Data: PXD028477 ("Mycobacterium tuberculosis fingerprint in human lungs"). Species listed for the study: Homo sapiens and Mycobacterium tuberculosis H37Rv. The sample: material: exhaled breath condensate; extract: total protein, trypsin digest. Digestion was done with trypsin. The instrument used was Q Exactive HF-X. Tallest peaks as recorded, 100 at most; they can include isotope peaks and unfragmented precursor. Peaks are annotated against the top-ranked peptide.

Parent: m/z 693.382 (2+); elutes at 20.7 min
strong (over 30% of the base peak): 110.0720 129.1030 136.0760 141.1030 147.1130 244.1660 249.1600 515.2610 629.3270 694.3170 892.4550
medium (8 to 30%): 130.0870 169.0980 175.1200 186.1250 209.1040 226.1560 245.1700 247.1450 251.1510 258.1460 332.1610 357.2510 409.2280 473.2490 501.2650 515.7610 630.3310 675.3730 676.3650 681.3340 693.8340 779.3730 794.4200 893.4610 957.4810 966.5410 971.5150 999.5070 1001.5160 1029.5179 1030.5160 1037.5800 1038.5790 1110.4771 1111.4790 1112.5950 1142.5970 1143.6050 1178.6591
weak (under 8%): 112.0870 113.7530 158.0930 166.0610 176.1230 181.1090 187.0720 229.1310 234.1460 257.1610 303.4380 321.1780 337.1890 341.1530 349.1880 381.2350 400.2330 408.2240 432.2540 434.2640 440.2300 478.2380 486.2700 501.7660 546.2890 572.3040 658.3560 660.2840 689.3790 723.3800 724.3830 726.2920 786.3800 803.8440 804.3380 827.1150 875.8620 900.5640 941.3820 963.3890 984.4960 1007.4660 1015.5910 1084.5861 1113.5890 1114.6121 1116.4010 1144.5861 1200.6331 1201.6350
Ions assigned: {"110.0720": "Imm-H", "129.1030": "y1-H2O", "130.0870": "y1-NH3", "136.0760": "Imm-Y", "147.1130": "y1", "226.1560": "y2-H2O", "244.1660": "y2", "245.1700": "y2 isotope", "332.1610": "b2-NH3", "349.1880": "b2", "357.2510": "y3", "515.2610": "b9++", "515.7610": "b9++ isotope", "779.3730": "b7", "892.4550": "b8", "893.4610": "b8 isotope", "966.5410": "y9", "1001.5160": "a9", "1029.5179": "b9", "1030.5160": "b9 isotope", "1037.5800": "y10", "1038.5790": "y10 isotope", "1142.5970": "b10", "1143.6050": "b10 isotope", "1200.6331": "y11", "1201.6350": "y11 isotope"}
Sequence: K(+57.02)YASSANLHLPK, probability 0.85
PTMs: carbamidomethylation on K1 | Formula: C62H100N18O18 | Cleavages seen: 8 of 11